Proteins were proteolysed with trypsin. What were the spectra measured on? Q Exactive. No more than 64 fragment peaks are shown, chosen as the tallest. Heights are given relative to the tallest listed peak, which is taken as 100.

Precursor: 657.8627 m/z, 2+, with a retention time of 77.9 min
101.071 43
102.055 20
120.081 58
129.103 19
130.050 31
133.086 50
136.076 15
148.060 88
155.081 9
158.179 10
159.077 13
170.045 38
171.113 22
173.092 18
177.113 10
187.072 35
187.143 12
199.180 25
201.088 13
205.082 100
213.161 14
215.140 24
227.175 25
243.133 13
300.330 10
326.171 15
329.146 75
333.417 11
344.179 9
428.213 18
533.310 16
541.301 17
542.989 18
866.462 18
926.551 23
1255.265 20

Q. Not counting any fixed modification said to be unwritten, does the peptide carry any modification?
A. None to report.

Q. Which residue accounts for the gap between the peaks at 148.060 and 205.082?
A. They sit 57.022 apart, and that matches glycine (G) (residue mass 57.021).

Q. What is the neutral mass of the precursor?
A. It comes to 1313.711 Da, via (m/z − 1.00728) × 2.

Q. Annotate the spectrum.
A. {"148.060": "y1 +E", "205.082": "y2 +G", "201.088": "b2 +AE", "329.146": "b3 +Q", "428.213": "b4 +V", "541.301": "b5 +L", "130.050": "y1-H2O", "187.072": "y2-H2O", "866.462": "b8-H2O", "173.092": "a2", "171.113": "int(IG)", "187.143": "int(TL-CO)", "199.180": "int(LL-CO)", "213.161": "int(VL)", "215.140": "int(TL)", "227.175": "int(LL)", "243.133": "int(LE)", "101.071": "imm(Q)", "102.055": "imm(E)"}

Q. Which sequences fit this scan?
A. AEQVLETLLIGE (near certain)